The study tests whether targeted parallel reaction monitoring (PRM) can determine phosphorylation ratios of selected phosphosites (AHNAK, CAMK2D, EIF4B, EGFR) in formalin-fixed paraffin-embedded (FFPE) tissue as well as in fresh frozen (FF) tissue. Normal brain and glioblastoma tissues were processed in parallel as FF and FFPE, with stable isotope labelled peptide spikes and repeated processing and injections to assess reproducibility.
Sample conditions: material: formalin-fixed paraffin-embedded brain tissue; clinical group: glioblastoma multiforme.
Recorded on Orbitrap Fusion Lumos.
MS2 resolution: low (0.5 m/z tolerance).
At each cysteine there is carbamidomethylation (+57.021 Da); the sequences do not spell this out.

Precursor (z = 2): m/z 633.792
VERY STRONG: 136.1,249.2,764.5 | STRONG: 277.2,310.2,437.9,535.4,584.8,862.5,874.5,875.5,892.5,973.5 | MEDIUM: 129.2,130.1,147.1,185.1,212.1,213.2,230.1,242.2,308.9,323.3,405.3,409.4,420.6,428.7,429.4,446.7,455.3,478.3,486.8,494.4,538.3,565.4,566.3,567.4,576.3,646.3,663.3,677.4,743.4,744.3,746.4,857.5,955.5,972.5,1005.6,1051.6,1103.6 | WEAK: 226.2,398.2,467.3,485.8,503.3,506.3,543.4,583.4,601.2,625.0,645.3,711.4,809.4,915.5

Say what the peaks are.
y1 +K (147.1), y2 +Y (310.2), y3 +V (409.4), y4 +S(+79.97) (576.3), y7 +TQG (862.5), y9 +LQ (1103.6), b2 +YL (277.2), b3 +Q (405.3), b4 +T (506.3), y1-H2O (129.2), y5-H3PO4 (535.4), y6-H3PO4 (663.3), y6-H2O (743.4), y6-NH3 (744.3), y7-H3PO4 (764.5), y8-H3PO4 (892.5), y8-H2O (972.5), y8-NH3 (973.5), y8-H2O^2 (486.8), y9-H3PO4 (1005.6), y9-H3PO4^2 (503.3), a2 (249.2), y4-H3PO4 or a4 (478.3), parent-H3PO4^2 (584.8)

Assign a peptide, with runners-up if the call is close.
{"YLQTQGS(+79.97)VYK": "99%"}

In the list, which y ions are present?
y1, y2, y3, y4, y7 and y9.

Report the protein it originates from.
Substance-P receptor (TACR1, P25103), residues 341 to 350.